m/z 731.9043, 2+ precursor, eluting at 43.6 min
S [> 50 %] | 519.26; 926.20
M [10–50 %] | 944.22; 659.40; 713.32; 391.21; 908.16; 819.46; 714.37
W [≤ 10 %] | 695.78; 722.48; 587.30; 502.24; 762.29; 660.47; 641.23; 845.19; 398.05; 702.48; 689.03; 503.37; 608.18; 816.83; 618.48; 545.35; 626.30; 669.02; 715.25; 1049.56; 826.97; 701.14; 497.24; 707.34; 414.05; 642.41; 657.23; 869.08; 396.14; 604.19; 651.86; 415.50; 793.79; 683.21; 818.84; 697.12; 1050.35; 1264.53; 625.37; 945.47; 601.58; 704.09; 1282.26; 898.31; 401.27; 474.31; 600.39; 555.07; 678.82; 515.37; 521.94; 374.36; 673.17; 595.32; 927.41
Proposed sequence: AIASATEGGSVPQIR[Label:13C(6)]
Estimated confidence: very high
Modified residues: a heavy SILAC label on R15; Elemental formula: C55[13C]6H105N19O22; Monoisotopic mass: 1461.7883 Da; Matched intensity: 54%; Cleavages seen: 6 of 14; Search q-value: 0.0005; From protein: Apoptosis-inducing factor 1, mitochondrial (Aifm1, Q9Z0X1); Precursor neutral mass: 1461.794 Da; Residues whose order the peaks leave open: A1-A3, S4-A5, T6-E7, G9-S10, P12-R15
Ion assignments:
| m/z | ion |
|---|---|
| 396.14 | b5-H2O |
| 414.05 | b5 |
| 497.24 | b6-H2O |
| 502.24 | y4-NH3 |
| 519.26 | y4 |
| 604.19 | y12(2+) |
| 618.48 | y5 |
| 626.30 | b7-H2O |
| 683.21 | b8-H2O |
| 701.14 | b8 |
| 762.29 | y7 |
| 819.46 | y8 |
| 845.19 | b10 |
| 926.20 | b11-H2O |
| 944.22 | b11 |
| 1049.56 | y10 |

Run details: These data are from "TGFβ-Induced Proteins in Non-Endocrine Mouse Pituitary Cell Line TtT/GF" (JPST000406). In terms of species, the sample is from Mus musculus. Sample details: strain: TtT/GF; material: cultured cells; silac mix: vehicle (light) and SB431542 TGFβ receptor I inhibitor (heavy); fraction: fraction 13. The digest was prepared with trypsin. Run on LTQ Orbitrap. Low-resolution MS/MS; allow 0.5 m/z on fragment masses.